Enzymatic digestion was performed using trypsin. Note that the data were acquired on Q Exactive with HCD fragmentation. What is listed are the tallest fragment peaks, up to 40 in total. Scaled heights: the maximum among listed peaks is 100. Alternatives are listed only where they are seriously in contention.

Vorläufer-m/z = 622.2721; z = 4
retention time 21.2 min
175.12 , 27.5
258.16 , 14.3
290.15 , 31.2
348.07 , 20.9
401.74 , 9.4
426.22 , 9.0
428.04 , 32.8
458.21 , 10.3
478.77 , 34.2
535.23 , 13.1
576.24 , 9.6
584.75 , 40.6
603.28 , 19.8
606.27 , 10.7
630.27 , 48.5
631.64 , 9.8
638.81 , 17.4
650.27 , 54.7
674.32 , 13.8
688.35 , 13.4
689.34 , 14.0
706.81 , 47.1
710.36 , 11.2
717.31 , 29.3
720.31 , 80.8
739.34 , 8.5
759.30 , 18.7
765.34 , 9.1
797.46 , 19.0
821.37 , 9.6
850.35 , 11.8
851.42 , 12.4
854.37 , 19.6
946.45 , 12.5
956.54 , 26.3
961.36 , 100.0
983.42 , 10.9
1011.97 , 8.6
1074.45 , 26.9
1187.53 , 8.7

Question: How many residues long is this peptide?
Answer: Residue count: 21.

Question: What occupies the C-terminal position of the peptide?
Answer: Arginine, i.e. R.

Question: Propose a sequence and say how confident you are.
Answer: RWDGDESDILMGQEHSPQDDR (prob. 0.99)

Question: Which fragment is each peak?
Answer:
| m/z | ion |
|---|---|
| 175.12 | y1 |
| 290.15 | y2 |
| 458.21 | b3 |
| 576.24 | y10-NH3++ |
| 584.75 | y10++ |
| 650.27 | y11++ |
| 706.81 | y12++ |
| 717.31 | y6 |
| 759.30 | b6 |
| 854.37 | y7 |
| 961.36 | b8 |
| 983.42 | y8 |
| 1074.45 | b9 |
| 1187.53 | b10 |

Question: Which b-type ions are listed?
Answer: b3, b6, b8, b9 and b10.

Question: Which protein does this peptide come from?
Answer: Glycosyltransferase family 99 protein WbsX (CCNA_00669, A0A0H3C4C1), residues 337 to 357.

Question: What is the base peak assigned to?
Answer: What appears at m/z 961.36 is b8, namely the first 8 residues (RWDGDESD), charge 1+.

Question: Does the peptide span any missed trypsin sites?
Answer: The sequence shows 1: after R1.